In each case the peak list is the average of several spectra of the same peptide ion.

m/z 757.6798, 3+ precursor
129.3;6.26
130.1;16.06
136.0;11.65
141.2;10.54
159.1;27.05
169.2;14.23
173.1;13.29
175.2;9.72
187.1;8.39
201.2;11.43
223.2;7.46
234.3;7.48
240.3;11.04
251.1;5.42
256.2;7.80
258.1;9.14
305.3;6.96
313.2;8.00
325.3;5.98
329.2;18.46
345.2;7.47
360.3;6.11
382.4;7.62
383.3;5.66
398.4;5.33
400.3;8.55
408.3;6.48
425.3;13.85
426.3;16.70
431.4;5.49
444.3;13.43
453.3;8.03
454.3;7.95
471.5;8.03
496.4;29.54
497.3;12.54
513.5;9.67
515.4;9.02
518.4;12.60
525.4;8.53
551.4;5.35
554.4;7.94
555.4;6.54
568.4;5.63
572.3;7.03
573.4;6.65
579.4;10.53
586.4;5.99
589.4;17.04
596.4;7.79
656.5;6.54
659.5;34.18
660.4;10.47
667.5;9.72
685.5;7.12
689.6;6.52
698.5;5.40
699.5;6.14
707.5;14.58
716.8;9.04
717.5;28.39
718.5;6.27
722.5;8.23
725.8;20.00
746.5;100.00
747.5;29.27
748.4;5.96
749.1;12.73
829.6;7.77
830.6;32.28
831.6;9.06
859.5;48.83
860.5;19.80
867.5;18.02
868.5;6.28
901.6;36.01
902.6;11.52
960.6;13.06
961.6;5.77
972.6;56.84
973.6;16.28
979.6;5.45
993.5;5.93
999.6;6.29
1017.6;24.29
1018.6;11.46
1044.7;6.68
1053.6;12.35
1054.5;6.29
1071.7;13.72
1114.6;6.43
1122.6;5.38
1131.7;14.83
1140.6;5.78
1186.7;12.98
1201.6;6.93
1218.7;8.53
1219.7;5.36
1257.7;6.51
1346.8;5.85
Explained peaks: 175.2 [y1]; 425.3 [y3]; 496.4 [y4]; 659.5 [y5]; 746.5 [y6]; 859.5 [y7]; 960.6 [y8]; 1017.6 [y9]; 1131.7 [y10]; 1218.7 [y11]; 201.2 [b2]; 329.2 [b3]; 579.4 [b5]; 707.5 [b6]; 867.5 [b7]; 1053.6 [b8]; 1140.6 [b9]; 656.5 [b11(2+)]; 408.3 [y3-17]; 999.6 [y9-18]; 1114.6 [y10-17]; 1122.6 [b9-18]; 173.1 [a2]; 551.4 [a5]; 159.1 [imm W]; 497.3 [y4 iso1]; 660.4 [y5 iso1]; 747.5 [y6 iso1]; 860.5 [y7 iso1]; 868.5 [b7 iso1]; 961.6 [y8 iso1]; 1018.6 [y9 iso1]; 1054.5 [b8 iso1]; 1219.7 [y11 iso1]
Peptide: AEQIHQC[Carbamidomethyl]WSNGTLSYASYR [0.99]
Intensity explained: 45%
Bonds covered: 15 of 18
Residues whose order the peaks leave open: A1-E2, I4-H5, S17-Y18

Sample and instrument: Sampled organism(s): Zea mays. Spectra were acquired by HCD fragmentation. Expect fragment mass errors of up to 0.5 m/z.